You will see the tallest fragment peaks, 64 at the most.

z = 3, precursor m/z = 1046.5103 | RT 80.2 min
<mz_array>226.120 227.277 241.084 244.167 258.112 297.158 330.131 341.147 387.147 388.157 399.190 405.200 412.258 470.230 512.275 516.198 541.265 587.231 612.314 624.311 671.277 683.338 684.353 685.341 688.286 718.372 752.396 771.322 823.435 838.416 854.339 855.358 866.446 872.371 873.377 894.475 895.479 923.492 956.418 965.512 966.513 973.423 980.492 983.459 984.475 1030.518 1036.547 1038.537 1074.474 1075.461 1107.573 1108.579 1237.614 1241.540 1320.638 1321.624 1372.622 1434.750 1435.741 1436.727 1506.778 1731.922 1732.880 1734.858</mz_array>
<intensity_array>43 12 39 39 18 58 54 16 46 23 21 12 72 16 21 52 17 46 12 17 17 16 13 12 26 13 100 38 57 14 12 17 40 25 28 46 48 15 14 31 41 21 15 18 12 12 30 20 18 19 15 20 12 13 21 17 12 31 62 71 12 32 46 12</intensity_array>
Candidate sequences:
1. (ac)-SEAGEATTTTTTTLPQAPTEAAAAAPQDPAPK, 90%
Modified residues: acetylation on the N-terminus; Theoretical neutral mass: 3136.5048 Da; Precursor error: +1.4 ppm; Intensity explained: 61%; Bond coverage: 14 of 31; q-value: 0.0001; From protein: Y-box-binding protein 3 (YBX3, P16989); Measured neutral mass: 3136.509 Da
Fragment matches: 226.120 is internal PQ, 241.084 is b2-H2O, 244.167 is y2, 258.112 is internal EAG, 297.158 is internal PQA, 330.131 is b3, 341.147 is internal PQD, 387.147 is b4, 399.190 is internal APTE, 405.200 is internal TTTT, 412.258 is y4, 470.230 is internal PTEAA, 516.198 is b5, 541.265 is internal PTEAAA, 587.231 is b6, 688.286 is b7, 752.396 is y7, 771.322 is b8-H2O, 823.435 is y8, 872.371 is b9-H2O, 873.377 is b9-H2O M+1, 894.475 is y9, 895.479 is y9 M+1, 965.512 is y10, 973.423 is b10-H2O, 1036.547 is y11, 1074.474 is b11-H2O, 1107.573 is y12, 1108.579 is y12 M+1, 1320.638 is y14-NH3, 1434.750 is y15

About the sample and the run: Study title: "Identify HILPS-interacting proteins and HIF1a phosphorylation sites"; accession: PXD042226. The biological material was derived from Homo sapiens. The sample: material: RNA pull-down eluate; treatment: bait: biotinylated sense HILPS RNA. Proteins were subjected to digestion with trypsin. MS/MS on Q Exactive, fragmentation by HCD.